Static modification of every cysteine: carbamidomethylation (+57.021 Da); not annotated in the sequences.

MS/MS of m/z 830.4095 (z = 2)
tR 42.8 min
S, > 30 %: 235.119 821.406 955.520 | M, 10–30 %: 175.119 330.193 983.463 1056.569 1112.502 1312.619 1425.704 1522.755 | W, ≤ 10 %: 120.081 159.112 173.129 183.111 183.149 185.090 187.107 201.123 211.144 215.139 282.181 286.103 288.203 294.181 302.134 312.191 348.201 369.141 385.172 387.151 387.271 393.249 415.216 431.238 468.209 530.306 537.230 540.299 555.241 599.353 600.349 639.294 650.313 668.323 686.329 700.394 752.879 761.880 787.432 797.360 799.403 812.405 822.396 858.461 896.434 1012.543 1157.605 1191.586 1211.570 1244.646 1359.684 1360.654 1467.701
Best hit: HPLTVESVGTGMFER
Match confidence: 0.99
Next best: nothing close
Calculated mass: 1658.8086 Da | Precursor mass error: -2.5 ppm | Intensity explained: 65% | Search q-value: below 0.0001 | Species: Frankia alni | Precursor neutral mass: 1658.804 Da | Order taken from the database: G9-T10, G11-E14
Explained peaks: 120.081: imm F, 159.112: SV-CO internal, 175.119: y1, 183.149: PL-CO internal, 187.107: SV internal, 211.144: PL internal, 215.139: LT internal, 235.119: b2, 294.181: PLT-H2O internal, 312.191: PLT internal, 330.193: b3-H2O, 348.201: b3, 431.238: b4-H2O, 530.306: b5-H2O, 540.299: PLTVE internal, 639.294: y5, 752.879: y14-H2O++, 761.880: y14++, 797.360: y7, 821.406: parent-H2O++, 896.434: y8, 983.463: y9, 1112.502: y10, 1191.586: b12-H2O, 1211.570: y11, 1312.619: y12, 1425.704: y13, 1467.701: b14-H2O, 1522.755: y14
Looks chimeric with: LSVDSTTPASTPDVLR [z=2] - 201.123: b2, 288.203: y2, 387.271: y3, 415.216: b4, 599.353: y5, 700.394: y6, 787.432: y7, 858.461: y8, 955.520: y9, 1056.569: y10, 1244.646: y12

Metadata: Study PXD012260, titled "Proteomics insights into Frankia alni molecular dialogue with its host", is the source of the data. The sample was sourced from Frankia alni ACN14a. The peptides come from proteins digested with trypsin. Spectra were acquired on Q Exactive.